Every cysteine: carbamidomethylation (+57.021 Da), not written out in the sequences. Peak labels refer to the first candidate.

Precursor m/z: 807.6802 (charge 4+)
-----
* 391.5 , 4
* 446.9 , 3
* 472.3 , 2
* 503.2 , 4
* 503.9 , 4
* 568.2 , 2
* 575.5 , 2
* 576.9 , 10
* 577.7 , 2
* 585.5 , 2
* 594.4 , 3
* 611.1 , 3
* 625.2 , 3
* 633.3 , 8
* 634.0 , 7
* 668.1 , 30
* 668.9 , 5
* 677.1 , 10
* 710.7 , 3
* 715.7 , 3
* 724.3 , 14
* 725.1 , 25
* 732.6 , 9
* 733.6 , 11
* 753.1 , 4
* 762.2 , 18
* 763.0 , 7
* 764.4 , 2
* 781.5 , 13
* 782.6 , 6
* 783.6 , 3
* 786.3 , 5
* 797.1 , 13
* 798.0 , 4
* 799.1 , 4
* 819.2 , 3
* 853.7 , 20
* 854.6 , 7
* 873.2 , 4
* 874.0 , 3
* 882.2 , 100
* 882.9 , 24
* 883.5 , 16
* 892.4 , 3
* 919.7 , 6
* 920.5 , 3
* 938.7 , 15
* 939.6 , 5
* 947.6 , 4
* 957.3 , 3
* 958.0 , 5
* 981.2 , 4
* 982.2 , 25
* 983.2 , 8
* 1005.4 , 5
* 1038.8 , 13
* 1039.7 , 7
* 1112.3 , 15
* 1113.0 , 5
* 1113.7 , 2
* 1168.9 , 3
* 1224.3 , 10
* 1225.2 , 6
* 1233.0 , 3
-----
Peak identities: 472.3 is y4, 585.5 is y5, 781.5 is y7, 668.1 is y12(2+), 732.6 is y13(2+), 797.1 is y14(2+), 853.7 is y15(2+), 882.2 is y16(2+), 982.2 is y18(2+), 1038.8 is y19(2+), 1112.3 is y20(2+), 1168.9 is y21(2+), 764.4 is b7, 892.4 is b8, 1005.4 is b9, 576.9 is b10(2+), 633.3 is b11(2+), 677.1 is b12(2+), 733.6 is b13(2+), 762.2 is b14(2+), 882.9 is b16(2+), 947.6 is b17(2+), 1224.3 is b22(2+), 938.7 is y17(2+) or b17-H2O(2+), 782.6 is y7 M+1
Candidate: HDAAQLQQLFLSLGLEENAHCAPVLLALR
How sure: confident, 99%
Mods: only the fixed ones; Molecular formula: C143H231N41O42S; Monoisotopic mass: 3226.6921 Da; Intensity explained: 64%; Bonds covered: 14 of 28; Order taken from the database: H1-Q7, N18-A22, P23-V24, L26-R29

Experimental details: Recorded for this sample: run type: standard; material: synthetic tryptic peptide pool. Tandem mass spectra were obtained on Orbitrap Fusion ETD by means of CID fragmentation. Fragments were measured at unit resolution, so match them within 0.5 m/z. No biological sample was used; the peptides were synthesised.